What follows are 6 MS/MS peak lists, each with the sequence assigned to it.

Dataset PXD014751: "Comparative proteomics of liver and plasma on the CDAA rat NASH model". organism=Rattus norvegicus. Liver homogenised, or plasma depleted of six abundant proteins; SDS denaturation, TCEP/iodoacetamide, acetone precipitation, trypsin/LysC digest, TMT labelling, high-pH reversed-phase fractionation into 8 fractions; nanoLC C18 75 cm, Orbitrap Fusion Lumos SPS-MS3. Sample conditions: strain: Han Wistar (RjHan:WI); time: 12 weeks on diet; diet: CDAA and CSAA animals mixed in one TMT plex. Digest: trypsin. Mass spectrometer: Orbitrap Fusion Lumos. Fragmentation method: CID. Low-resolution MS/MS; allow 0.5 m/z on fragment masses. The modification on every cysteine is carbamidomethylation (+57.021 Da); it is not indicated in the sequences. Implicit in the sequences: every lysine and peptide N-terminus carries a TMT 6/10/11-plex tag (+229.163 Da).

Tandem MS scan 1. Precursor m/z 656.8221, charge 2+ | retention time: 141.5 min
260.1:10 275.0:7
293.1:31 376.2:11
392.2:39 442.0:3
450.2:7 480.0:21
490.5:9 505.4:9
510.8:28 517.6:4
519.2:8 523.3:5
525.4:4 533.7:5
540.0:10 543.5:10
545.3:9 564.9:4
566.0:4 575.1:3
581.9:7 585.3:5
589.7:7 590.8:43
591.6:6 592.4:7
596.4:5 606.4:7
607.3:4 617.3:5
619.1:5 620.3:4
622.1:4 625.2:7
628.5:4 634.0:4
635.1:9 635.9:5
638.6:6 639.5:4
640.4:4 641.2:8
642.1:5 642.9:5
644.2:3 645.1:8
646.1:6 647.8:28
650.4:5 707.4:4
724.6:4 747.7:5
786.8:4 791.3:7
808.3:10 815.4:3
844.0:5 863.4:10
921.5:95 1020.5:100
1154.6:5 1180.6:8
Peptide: FNESTIVCN (firm, 99%)
Error: -2.7 ppm
Matched intensity: 49%
Bonds covered: 6 of 8
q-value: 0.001
Annotated peaks:
* 293.1 = y2 +CN
* 392.2 = y3 +V
* 505.4 = y4 +I
* 606.4 = y5 +T
* 620.3 = b3 +FNE
* 707.4 = b4 +S
* 808.3 = b5 +T
* 921.5 = b6 +I
* 1020.5 = b7 +V
* 1180.6 = b8 +C
* 275.0 = y2-H2O
* 791.3 = b5-NH3
* 592.4 = a3
* 647.8 = precursor-H2O++

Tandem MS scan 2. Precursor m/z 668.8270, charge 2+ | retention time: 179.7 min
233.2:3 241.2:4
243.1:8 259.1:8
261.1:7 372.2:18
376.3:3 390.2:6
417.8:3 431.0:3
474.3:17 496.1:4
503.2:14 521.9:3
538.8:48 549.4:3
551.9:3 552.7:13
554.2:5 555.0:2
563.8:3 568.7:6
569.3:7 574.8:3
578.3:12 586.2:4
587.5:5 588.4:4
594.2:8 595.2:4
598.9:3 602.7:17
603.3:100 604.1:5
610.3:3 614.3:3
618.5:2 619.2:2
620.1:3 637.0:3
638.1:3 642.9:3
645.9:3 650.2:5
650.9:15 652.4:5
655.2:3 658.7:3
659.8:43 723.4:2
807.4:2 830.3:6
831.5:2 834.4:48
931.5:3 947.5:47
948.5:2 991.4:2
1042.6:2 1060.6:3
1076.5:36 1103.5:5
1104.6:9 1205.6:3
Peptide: ENM[+15.9949]DVLEEL (firm, 99%)
Error: -2.7 ppm
Matched intensity: 53%
Bonds covered: 4 of 8
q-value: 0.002
Annotated peaks:
* 261.1 = y2 +EL
* 390.2 = y3 +E
* 503.2 = y4 +L
* 834.4 = b5
* 947.5 = b6 +L
* 1076.5 = b7 +E
* 1205.6 = b8 +E
* 243.1 = y2-H2O
* 372.2 = y3-H2O
* 603.3 = b3-NH3
* 659.8 = precursor-H2O++
* 948.5 = b6 isotope

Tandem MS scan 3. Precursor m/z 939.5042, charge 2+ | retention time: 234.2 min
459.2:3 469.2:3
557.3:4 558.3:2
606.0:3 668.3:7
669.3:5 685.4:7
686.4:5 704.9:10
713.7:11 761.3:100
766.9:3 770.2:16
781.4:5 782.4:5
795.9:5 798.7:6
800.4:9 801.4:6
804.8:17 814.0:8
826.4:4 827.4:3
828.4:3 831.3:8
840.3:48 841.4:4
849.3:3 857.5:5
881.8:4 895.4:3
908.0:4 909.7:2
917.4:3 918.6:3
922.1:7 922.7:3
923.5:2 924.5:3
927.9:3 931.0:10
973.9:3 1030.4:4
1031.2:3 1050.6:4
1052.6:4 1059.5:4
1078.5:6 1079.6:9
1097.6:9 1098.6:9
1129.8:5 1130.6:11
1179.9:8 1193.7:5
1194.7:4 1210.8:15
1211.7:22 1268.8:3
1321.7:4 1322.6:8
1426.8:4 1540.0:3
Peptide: DLVQDPSLLGGTISAY (good, 85%); another sequence or form (speculative, 15%)
Error: -2.5 ppm
Matched intensity: 14%
Bonds covered: 5 of 15
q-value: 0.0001
Annotated peaks:
* 781.4 = y8
* 1078.5 = y11 +PSL
* 1321.7 = y13 +QD
* 557.3 = b3 +DLV
* 685.4 = b4 +Q
* 800.4 = b5 +D
* 1097.6 = b8 +PSL
* 1210.8 = b9 +L
* 782.4 = b5-H2O
* 1079.6 = b8-H2O

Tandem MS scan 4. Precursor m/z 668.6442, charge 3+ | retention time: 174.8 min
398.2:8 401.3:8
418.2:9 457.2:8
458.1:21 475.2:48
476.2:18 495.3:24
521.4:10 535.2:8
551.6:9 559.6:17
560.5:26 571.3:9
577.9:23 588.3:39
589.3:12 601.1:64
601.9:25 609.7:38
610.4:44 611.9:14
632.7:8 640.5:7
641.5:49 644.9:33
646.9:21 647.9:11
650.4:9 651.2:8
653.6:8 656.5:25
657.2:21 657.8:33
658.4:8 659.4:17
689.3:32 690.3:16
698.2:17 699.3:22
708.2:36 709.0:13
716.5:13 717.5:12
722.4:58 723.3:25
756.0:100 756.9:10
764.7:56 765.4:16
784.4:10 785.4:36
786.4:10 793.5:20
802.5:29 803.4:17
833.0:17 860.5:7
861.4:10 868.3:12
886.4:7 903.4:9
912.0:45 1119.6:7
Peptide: IM[+15.9949]NAGQEEGIDNFGTY (good, 90%)
Error: -1.9 ppm
Matched intensity: 16%
Bonds covered: 8 of 15
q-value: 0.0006
Annotated peaks:
* 601.1 = y5
* 886.4 = y8 +GID
* 860.5 = b6
* 588.3 = b9++ +EEG
* 644.9 = b10++ +I
* 833.0 = b13++ +DNF
* 861.4 = b14++ +G
* 912.0 = b15++ +T
* 658.4 = b4-NH3

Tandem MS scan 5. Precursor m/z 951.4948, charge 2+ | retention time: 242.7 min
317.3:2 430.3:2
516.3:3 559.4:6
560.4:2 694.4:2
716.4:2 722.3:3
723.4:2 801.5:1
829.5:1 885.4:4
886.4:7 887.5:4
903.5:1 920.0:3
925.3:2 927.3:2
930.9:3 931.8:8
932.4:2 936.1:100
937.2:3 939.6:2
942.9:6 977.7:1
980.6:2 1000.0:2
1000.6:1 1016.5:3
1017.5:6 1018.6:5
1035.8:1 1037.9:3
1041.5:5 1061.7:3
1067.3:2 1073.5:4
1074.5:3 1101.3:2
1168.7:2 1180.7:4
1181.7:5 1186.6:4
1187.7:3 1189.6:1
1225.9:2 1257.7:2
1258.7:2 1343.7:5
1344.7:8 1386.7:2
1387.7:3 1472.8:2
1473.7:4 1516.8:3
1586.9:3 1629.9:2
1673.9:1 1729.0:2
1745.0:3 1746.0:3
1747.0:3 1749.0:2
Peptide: SLEYYMGLAEELVR (firm, 99%)
Error: -3.0 ppm
Matched intensity: 27%
Bonds covered: 10 of 13
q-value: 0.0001
Annotated peaks:
* 516.3 = y4
* 716.4 = y6 +AE
* 886.4 = y8 +GL
* 1017.5 = y9 +M
* 1180.7 = y10 +Y
* 1343.7 = y11 +Y
* 317.3 = b1 +S
* 430.3 = b2 +L
* 559.4 = b3 +E
* 722.3 = b4 +Y
* 885.4 = b5 +Y
* 1016.5 = b6 +M
* 1073.5 = b7 +G
* 1186.6 = b8 +L
* 1257.7 = b9 +A
* 1386.7 = b10 +E
* 560.4 = b3 isotope
* 887.5 = y8 isotope
* 1018.6 = y9 isotope
* 1074.5 = b7 isotope
* 1187.7 = b8 isotope

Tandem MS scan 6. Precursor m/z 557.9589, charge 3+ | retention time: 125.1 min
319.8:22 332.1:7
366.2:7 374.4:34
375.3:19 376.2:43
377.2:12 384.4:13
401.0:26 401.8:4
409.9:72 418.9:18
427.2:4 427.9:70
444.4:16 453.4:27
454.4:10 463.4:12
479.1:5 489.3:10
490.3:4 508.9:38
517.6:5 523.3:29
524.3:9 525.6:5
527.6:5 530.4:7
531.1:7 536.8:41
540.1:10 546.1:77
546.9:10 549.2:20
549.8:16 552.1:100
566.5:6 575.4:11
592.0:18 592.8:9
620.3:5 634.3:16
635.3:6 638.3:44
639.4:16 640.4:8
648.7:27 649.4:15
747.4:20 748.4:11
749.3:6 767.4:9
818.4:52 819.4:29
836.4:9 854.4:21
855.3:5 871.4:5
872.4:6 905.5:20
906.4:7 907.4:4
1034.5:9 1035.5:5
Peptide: EFQLASEDM[+15.9949]K (firm, 99%)
Error: -2.5 ppm
Matched intensity: 66%
Bonds covered: 7 of 9
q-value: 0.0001
Annotated peaks:
* 376.2 = y1 +K
* 523.3 = y2 +M[+15.9949]
* 638.3 = y3 +D
* 319.8 = y3++
* 767.4 = y4 +E
* 384.4 = y4++
* 854.4 = y5 +S
* 427.9 = y5++
* 463.4 = y6++ +A
* 634.3 = b3 +EFQ
* 747.4 = b4 +L
* 374.4 = b4++
* 818.4 = b5 +A
* 409.9 = b5++
* 905.5 = b6 +S
* 453.4 = b6++
* 1034.5 = b7 +E
* 517.6 = b7++
* 620.3 = y3-H2O
* 836.4 = y5-H2O
* 418.9 = y5-H2O++
* 444.4 = b6-H2O++
* 508.9 = b7-H2O++
* 552.1 = precursor-H2O+++
* 377.2 = y1 isotope
* 524.3 = y2 isotope
* 635.3 = b3 isotope
* 639.4 = y3 isotope
* 748.4 = b4 isotope
* 819.4 = b5 isotope
* 855.3 = y5 isotope
* 906.4 = b6 isotope
* 1035.5 = b7 isotope